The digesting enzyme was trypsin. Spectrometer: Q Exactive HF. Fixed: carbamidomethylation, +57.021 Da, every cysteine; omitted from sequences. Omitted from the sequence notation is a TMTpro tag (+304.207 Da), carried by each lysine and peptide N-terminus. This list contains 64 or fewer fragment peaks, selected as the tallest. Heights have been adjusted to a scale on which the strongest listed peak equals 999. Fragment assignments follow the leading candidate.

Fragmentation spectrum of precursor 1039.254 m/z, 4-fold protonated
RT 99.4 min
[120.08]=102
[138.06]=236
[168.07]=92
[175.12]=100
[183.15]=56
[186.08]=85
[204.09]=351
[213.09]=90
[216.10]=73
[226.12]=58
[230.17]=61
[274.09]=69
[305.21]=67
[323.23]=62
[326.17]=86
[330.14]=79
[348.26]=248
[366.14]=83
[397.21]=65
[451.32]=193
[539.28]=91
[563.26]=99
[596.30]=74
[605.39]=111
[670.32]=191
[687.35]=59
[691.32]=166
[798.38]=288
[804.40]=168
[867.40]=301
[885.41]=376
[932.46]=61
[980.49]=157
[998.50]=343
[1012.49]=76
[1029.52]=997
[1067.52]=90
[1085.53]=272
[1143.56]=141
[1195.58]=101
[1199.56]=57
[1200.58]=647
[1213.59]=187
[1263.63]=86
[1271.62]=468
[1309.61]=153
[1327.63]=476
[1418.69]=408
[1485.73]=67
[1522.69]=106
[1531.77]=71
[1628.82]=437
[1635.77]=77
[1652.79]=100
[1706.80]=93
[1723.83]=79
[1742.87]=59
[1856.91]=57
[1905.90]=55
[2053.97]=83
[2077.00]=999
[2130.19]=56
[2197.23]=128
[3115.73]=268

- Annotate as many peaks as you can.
  y1: 175.12
y4: 563.26
y5: 691.32
y6: 804.40
y7: 932.46
y8: 1029.52
y9: 1143.56
y10: 1200.58
y11: 1271.62
y12: 1418.69
y13: 1531.77
y14: 1628.82
y15: 1742.87
y16: 1856.91
b2: 539.28
b3: 670.32
b4: 798.38
b5: 885.41
b6: 998.50
b7: 1085.53
b8: 1213.59
b9: 1327.63
b12: 1652.79
b13: 1723.83
b16: 2053.97
y8-NH3: 1012.49
b5-H2O: 867.40
b6-H2O: 980.49
b7-H2O: 1067.52
b8-H2O: 1195.58
b9-CH4SO: 1263.63
b11-NH3: 1522.69
b12-NH3: 1635.77
b13-NH3: 1706.80
b15-NH3: 1905.90
internal-PD: 213.09
internal-QS: 216.10
internal-PQ: 226.12
internal-PDL: 326.17
internal-SQN: 330.14
internal-PDLA: 397.21
internal-PQLQE: 596.30
Imm-F: 120.08
intact tag: 305.21

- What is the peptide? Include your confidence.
  SM(+15.99)MQSLSQNPDLAAQMMLNNPLFAGNPQLQEQMR (confidence 0.95)